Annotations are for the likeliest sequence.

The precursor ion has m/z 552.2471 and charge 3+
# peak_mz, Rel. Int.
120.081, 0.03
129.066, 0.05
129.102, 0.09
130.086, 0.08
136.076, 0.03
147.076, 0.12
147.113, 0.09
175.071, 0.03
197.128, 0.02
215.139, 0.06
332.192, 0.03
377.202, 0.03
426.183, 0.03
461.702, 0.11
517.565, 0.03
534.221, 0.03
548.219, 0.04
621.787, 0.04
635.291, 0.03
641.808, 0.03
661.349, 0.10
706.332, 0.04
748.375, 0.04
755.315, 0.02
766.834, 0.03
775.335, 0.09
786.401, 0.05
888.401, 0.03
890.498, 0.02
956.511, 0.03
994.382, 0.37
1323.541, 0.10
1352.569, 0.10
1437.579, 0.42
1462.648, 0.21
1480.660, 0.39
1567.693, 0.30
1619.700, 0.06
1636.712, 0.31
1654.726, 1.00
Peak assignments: 147.113 -> y1 +K | 332.192 -> y3 +NA | 661.349 -> y6 +TVE | 1480.660 -> y13 | 1567.693 -> y14 +S | 175.071 -> b2 +SS | 994.382 -> b9 | 1323.541 -> b12 +TVE | 1437.579 -> b13 +N | 129.102 -> y1-H2O | 130.086 -> y1-NH3 | 621.787 -> y11-H2O++ | 1462.648 -> y13-H2O | 147.076 -> a2 | 1654.726 -> p | 136.076 -> imm. Y
Possible sequences:
#1 SSGYGLIYDTVENAK plus a calcium ion in place of two protons (+37.947 Da), site not determined (prob. 0.35)

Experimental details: The sample material stems from Arabidopsis thaliana. Sample details: strain: Col-0; extract: anti-YFP co-immunoprecipitate. Protease for the digest: trypsin. Instrument used: Q Exactive. Fragments with a clear isotope pattern were recalculated as singly charged ions.